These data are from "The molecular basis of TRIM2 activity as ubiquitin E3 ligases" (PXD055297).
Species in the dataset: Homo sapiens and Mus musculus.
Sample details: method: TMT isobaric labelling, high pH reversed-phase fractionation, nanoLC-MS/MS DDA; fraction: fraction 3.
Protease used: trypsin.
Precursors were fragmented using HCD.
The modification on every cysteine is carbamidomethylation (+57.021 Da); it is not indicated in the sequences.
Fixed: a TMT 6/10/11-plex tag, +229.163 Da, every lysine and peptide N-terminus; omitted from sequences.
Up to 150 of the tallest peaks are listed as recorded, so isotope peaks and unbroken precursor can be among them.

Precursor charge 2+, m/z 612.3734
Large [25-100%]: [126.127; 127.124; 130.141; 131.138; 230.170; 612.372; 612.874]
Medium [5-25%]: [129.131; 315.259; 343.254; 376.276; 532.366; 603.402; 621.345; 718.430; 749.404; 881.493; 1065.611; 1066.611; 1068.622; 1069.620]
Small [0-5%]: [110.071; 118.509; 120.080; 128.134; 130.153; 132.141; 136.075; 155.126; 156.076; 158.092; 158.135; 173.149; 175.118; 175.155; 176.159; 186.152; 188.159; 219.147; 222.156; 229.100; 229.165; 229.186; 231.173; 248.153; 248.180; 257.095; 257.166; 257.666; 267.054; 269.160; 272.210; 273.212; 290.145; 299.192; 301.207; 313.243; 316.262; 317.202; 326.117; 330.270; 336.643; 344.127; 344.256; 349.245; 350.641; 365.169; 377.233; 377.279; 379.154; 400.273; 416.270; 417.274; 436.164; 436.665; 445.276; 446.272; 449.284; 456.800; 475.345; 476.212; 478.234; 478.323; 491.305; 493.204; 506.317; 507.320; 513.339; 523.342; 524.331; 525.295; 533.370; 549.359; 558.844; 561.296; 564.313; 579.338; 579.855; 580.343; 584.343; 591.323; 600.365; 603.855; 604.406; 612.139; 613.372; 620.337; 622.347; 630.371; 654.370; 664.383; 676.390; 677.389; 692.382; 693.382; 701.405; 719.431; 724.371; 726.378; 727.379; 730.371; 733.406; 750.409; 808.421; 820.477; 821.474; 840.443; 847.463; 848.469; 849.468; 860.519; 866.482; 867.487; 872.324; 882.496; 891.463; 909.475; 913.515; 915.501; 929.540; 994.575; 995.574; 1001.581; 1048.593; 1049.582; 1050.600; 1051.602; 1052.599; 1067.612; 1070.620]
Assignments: 126.127 (reporter ion), 127.124 (reporter ion), 128.134 (reporter ion), 129.131 (reporter ion), 130.141 (reporter ion), 131.138 (reporter ion), 132.141 (reporter ion iso1), 136.075 (imm. Y), 230.170 (cleaved tag), 231.173 (cleaved tag iso1), 315.259 (a1), 316.262 (a1 iso1), 343.254 (b1), 344.256 (b1 iso1), 376.276 (y1), 377.279 (y1 iso1), 475.345 (y2), 478.323 (a2), 506.317 (b2), 507.320 (b2 iso1), 532.366 (y3), 533.370 (y3 iso1), 603.402 (y4), 603.855 (p-NH3(2+)), 604.406 (y4 iso1), 612.372 (p(2+)), 612.874 (p(2+) iso1), 613.372 (p(2+) iso2), 621.345 (b3), 622.347 (b3 iso1), 664.383 (a4), 692.382 (b4), 693.382 (b4 iso1), 701.405 (y5-NH3), 718.430 (y5), 719.431 (y5 iso1), 749.404 (b5), 750.409 (b5 iso1), 820.477 (a6), 821.474 (a6 iso1), 848.469 (b6), 849.468 (b6 iso1), 881.493 (y6), 882.496 (y6 iso1)
Best candidate: LYDAGVK (confidence 99%)
Mods: only the fixed ones; Molecular formula: C51[13C]8H96N10[15N]2O15; Calculated mass: 1222.7327 Da; Error: -0.4 ppm; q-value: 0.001; Precursor neutral mass: 1222.732 Da; Order not fixed by the main ion series: none